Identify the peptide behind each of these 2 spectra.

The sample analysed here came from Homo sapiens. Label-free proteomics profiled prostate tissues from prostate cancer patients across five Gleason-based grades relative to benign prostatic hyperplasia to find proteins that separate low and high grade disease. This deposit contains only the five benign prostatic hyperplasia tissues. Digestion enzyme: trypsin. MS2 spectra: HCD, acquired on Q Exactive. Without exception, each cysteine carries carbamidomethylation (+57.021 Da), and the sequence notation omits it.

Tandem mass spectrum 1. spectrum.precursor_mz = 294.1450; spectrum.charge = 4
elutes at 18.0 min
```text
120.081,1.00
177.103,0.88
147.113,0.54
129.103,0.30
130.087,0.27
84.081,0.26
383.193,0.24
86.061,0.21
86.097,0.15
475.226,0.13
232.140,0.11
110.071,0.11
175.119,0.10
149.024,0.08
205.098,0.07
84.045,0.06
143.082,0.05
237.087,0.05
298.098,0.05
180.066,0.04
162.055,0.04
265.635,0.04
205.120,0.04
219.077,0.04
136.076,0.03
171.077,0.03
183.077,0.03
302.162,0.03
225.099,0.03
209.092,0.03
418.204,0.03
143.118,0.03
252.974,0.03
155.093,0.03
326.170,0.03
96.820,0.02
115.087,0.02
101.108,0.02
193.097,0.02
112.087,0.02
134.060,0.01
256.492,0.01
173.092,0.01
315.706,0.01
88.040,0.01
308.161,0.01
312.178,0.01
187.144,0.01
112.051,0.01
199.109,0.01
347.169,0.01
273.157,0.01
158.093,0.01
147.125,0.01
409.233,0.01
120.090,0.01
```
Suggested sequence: HCLPEGAPHR (confidence 0.90)
Matched intensity: 10% | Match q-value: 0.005
Explained peaks:
175.12	y1
312.18	y2
409.23	y3
205.12	y3++
298.10	b2
158.09	y1-NH3
84.05	immonium E-H2O
86.10	immonium L/I
110.07	immonium H
112.09	immonium R-NH3

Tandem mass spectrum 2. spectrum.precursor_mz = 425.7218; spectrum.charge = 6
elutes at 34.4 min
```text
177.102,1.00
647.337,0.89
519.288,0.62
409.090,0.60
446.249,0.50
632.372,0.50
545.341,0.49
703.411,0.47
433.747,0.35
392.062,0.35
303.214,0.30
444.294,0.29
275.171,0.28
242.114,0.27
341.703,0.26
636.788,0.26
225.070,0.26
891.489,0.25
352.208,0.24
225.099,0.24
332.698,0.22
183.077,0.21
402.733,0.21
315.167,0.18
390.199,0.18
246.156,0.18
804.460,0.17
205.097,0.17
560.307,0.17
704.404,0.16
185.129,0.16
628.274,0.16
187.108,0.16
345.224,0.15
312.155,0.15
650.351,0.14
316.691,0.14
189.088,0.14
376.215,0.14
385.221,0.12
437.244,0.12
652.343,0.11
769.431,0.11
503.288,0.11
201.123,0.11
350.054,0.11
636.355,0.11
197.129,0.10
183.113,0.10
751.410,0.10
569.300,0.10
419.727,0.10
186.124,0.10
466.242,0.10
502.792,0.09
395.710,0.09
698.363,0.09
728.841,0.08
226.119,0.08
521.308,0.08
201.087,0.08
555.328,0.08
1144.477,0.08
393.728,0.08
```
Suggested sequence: KPVDEYKDCHLAQVPSHTVVAR (confidence 0.90)
Matched intensity: 22% | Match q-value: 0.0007
Explained peaks:
246.16	y2
345.22	y3
444.29	y4
545.34	y5
341.70	y6++
769.43	y7
385.22	y7++
433.75	y8++
569.30	b5
636.79	b10++
728.84	b12++
332.70	y6-H2O++
376.22	y7-H2O++
628.27	b10-NH3++
312.16	internal PVD